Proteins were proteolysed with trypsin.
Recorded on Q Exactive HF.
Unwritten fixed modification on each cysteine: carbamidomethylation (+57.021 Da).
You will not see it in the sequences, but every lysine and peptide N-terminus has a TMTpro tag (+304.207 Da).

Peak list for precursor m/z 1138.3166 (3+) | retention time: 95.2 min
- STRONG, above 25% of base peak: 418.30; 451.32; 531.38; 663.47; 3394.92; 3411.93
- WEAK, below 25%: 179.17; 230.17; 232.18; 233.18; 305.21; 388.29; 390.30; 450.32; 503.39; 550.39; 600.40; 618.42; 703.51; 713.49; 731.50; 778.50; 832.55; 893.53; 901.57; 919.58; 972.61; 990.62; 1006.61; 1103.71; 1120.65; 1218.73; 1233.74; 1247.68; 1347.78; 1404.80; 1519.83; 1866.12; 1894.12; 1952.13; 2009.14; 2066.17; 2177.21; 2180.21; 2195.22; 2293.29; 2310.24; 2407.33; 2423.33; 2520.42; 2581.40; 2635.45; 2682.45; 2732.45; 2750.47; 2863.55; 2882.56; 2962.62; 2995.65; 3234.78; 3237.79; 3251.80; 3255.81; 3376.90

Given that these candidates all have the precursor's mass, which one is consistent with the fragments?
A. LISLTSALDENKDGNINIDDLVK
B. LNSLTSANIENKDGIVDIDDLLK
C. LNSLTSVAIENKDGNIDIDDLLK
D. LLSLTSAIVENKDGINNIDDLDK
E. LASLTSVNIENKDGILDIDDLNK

Which one? A, LISLTSALDENKDGNINIDDLVK.

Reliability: near certain, 99%
Assignments:
y1	451.32
y2	550.39
y3	663.47
y4	778.50
y5	893.53
y6	1006.61
y7	1120.65
y8	1233.74
y10	1404.80
y11	1519.83
y12	1952.13
y14	2195.22
y15	2310.24
y16	2423.33
y17(2+)	1247.68
y18	2581.40
y19	2682.45
y21	2882.56
y22	2995.65
b1	418.30
b2	531.38
b3	618.42
b4	731.50
b5	832.55
b6	919.58
b7	990.62
b8	1103.71
b9	1218.73
b10	1347.78
b12	1894.12
b13	2009.14
b14	2066.17
b15	2180.21
b16	2293.29
b17	2407.33
b18	2520.42
b19	2635.45
b20	2750.47
b21	2863.55
b22	2962.62
y14-H2O	2177.21
b3-H2O	600.40
b4-H2O	713.49
b6-H2O	901.57
b7-H2O	972.61
b20-H2O	2732.45
a1	390.30
a2	503.39
a4	703.51
a12	1866.12
cleaved tag	305.21